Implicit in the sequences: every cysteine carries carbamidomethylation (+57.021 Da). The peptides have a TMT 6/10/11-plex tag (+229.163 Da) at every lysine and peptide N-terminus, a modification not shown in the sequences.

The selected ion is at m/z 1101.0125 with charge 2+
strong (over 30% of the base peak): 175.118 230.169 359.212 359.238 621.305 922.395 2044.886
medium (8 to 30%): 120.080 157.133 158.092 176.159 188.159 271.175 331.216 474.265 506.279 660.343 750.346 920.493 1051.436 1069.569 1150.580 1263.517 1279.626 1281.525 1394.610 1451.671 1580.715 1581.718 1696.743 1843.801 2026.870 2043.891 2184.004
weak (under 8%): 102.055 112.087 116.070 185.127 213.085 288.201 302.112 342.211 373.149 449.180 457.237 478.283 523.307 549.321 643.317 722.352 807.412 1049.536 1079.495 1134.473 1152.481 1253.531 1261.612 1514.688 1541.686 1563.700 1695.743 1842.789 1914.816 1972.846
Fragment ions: y(1) at 175.118; y(2) at 288.201; y(3) at 359.238; y(4) at 474.265; y(5) at 660.343; y(6) at 807.412; y(7) at 920.493; y(8) at 1049.536; y(9) at 1150.580; y(10) at 1279.626; y(12) at 1451.671; y(13) at 1580.715; y(14) at 1695.743; b(1) at 359.212; b(2) at 506.279; b(3) at 621.305; b(4) at 750.346; b(6) at 922.395; b(7) at 1051.436; b(8) at 1152.481; b(9) at 1281.525; b(10) at 1394.610; b(11) at 1541.686; b(13) at 1842.789; y(1)-NH3 at 158.092; y(2)-NH3 at 271.175; y(3)-NH3 at 342.211; y(4)-NH3 at 457.237; y(5)-NH3 at 643.317; y(10)-H2O at 1261.612; y(13)-NH3 at 1563.700; b(8)-H2O at 1134.473; b(9)-H2O at 1263.517; a(1) at 331.216; a(2) at 478.283; a(4) at 722.352; a(9) at 1253.531; AL-CO internal at 157.133; AL internal at 185.127; WD internal at 302.112; WDA internal at 373.149; FWD internal at 449.180; imm. E at 102.055; imm. R-NH3 at 112.087; imm. F at 120.080; whole tag at 230.169
Peptide call: EFDEGDETELFWDALR, secure, 99%
Formula: C96[13C]4H142N21[15N]O34 | Calculated monoisotopic mass: 2200.0163 Da | Precursor error: -2.7 ppm | Matched intensity: 78% | Bonds covered: 14 of 15 | Source protein: Gelsolin-like domain-containing protein (NEMVEDRAFT_v1g221469, A7T2N1) | Residues: 556-571 | Observed mass: 2200.010 Da | Order not shown by the fragments: G5-D6

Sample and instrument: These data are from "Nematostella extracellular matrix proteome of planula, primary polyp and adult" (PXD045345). The sample is from Nematostella vectensis. Experimental condition: material: decellularized mesoglea (extracellular matrix). The protein sample was treated with trypsin for digestion. Acquisition was done on Q Exactive.